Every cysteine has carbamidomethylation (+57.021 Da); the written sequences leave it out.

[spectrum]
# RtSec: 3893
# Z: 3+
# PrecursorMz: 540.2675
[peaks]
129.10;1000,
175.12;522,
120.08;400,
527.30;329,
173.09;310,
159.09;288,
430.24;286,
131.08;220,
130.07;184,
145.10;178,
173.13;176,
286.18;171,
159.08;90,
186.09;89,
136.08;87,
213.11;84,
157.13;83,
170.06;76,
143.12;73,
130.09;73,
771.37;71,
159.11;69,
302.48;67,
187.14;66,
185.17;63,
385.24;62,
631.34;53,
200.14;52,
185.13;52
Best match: TALVFGQMDEPPGTR
Reliability: confident, 99%
Not ruled out: n/a
Mods: none; Explained intensity: 54%; Backbone bonds with an ion: 7 of 14; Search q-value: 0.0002; Precursor neutral mass: 1617.781 Da; Residues whose order the peaks leave open: T1-A2, F5-M8, D9-E10, P12-T14
Peak identities: {"imm(F)": 120.08, "internal-GT-CO": 131.08, "a2": 145.10, "internal-AL-CO": 157.13, "internal-GT": 159.08, "b2": 173.09, "y1": 175.12, "internal-AL": 185.13, "internal-GQ": 186.09, "b3": 286.18, "b4": 385.24, "y4": 430.24, "y5": 527.30, "y7": 771.37}

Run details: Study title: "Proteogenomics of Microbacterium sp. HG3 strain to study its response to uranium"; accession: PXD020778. The sample derives from Microbacterium sp. Experimental condition: strain: HG3. Enzyme: trypsin. MS instrument: Q Exactive HF.